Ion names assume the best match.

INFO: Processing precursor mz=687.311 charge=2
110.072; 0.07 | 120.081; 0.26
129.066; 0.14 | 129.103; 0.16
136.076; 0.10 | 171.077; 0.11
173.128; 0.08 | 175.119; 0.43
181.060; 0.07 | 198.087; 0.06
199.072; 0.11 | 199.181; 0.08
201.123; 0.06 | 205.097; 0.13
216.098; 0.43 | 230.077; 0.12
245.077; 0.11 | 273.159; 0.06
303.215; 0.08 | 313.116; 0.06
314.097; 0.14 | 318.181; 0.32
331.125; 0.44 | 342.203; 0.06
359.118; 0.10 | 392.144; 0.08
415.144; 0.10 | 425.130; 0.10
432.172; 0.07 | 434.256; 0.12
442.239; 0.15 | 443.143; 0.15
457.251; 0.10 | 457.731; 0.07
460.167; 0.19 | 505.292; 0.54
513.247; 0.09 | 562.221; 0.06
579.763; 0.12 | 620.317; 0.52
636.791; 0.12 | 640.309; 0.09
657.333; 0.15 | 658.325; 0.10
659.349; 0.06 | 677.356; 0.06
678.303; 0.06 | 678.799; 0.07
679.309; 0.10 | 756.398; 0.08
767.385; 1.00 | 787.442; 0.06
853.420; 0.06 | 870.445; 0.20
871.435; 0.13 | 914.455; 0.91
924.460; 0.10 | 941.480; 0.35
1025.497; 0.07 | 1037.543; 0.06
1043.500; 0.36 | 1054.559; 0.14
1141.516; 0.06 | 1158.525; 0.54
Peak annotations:
y1 +R 175.119
y2 +K 303.215
y3 +M 434.256
y4 +A 505.292
y5 +D 620.317
y6 +F 767.385
y7 +F 914.455
y7^2+ 457.731
y8 +E 1043.500
y9 +D 1158.525
y9^2+ 579.763
y10^2+ +N 636.791
b2 +TN 216.098
b3 +D 331.125
b4 +E 460.167
y8-H2O 1025.497
y8-H2O^2+ 513.247
b2-H2O 198.087
b2-NH3 199.072
b3-H2O 313.116
b3-NH3 314.097
b4-NH3 443.143
a4 432.172
parent-H2O^2+ 678.303
parent-NH3^2+ 678.799
ND internal 230.077
DE internal 245.077
NDE internal 359.118
DEF internal 392.144
Imm-F 120.081
Assignment: TNDEFFDAMKR
ID confidence: firm, 99%
Calculated monoisotopic mass: 1372.6082 Da; Explained intensity: 67%; Backbone bonds with an ion: 10 of 10; Measured neutral mass: 1372.607 Da; Residues whose order the peaks leave open: none

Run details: Proteins were digested with trypsin. The instrument in this experiment was Q Exactive HF.